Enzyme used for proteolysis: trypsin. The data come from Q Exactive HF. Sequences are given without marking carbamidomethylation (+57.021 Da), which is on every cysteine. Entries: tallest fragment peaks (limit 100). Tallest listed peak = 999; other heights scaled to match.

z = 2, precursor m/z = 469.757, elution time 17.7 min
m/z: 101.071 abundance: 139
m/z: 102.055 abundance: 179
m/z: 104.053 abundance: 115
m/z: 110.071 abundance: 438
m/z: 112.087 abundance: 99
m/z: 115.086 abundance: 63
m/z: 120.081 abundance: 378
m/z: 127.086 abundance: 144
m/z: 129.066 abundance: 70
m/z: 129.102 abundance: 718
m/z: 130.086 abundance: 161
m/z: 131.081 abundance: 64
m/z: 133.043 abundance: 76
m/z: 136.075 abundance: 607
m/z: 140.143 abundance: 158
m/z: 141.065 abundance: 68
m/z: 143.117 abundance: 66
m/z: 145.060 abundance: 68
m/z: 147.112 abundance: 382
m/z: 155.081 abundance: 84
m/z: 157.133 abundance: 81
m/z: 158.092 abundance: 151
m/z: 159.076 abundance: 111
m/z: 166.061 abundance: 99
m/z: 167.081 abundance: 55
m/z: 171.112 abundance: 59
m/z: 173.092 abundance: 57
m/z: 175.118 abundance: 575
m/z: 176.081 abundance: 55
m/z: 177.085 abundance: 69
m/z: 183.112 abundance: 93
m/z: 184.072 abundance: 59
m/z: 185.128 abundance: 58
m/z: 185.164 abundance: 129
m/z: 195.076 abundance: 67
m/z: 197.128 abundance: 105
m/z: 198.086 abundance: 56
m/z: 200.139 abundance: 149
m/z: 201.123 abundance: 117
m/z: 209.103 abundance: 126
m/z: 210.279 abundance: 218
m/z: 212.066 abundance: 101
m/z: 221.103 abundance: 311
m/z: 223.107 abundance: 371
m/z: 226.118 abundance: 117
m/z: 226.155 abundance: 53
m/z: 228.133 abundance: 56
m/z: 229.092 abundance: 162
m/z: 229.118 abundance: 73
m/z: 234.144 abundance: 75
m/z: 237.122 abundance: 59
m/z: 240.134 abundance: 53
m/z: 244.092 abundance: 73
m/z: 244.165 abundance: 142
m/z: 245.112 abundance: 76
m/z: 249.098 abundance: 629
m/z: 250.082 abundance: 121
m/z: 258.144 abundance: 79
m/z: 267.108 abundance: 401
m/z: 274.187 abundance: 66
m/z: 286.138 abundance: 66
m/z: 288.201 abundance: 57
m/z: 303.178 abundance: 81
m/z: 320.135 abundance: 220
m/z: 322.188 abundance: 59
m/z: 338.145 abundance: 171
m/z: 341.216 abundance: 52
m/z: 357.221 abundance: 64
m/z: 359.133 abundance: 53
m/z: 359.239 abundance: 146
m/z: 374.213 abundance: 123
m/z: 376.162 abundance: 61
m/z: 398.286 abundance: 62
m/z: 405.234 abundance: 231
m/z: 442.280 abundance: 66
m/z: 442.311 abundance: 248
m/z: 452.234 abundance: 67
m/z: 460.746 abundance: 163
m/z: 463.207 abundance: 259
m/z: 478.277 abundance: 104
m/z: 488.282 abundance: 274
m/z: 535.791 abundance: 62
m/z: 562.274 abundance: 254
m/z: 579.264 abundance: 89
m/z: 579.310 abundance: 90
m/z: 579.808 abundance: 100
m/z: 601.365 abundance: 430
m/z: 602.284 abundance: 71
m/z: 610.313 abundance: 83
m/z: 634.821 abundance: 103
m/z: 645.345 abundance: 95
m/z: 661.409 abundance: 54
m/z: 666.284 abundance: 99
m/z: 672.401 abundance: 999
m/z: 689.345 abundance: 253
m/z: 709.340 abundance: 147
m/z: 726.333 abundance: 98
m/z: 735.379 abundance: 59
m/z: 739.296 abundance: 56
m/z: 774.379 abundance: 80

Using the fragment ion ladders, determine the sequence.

Precursor m/z = 469.757, charge = 2+, neutral mass = 937.499 Da.

y series, read from the C-terminus, starting from water plus a proton (19.018):
y1 175.118: +156.100 = R
y2 288.201: +113.083 = L/I
y3 359.239: +71.038 = A
y4 488.282: +129.043 = E
y5 601.365: +113.083 = L/I
y6 672.401: +71.036 = A
From the last y ion up to MH+: 266.11 = a gap that fits E + H (order open)

From the N-terminus, the b series, with one proton (1.007) as its origin:
b2 267.108: +266.101 = a gap that fits E + H (order open)
b3 338.145: +71.037 = A

So far the sequence reads {266.101}ALEALR, with masses in place of the unread parts. L = Leu or Ile.

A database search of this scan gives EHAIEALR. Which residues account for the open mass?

EH weighs 266.102, for the gap of 266.101.
Calculated mass 937.498 Da; observed 937.499 Da.

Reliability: 0.99
Peaks accounted for: 102.055 = a1+ | 110.071 = imm H | 112.087 = imm R-NH3 | 158.092 = y1-NH3+ | 175.118 = y1+ | 226.118 = b4++ | 249.098 = b2-H2O+ | 267.108 = b2+ | 288.201 = y2+ | 320.135 = b3-H2O+ | 322.188 = HAI internal | 338.145 = b3+ | 359.239 = y3+ | 405.234 = y7++ | 460.746 = prec-H2O++ | 488.282 = y4+ | 601.365 = y5+ | 672.401 = y6+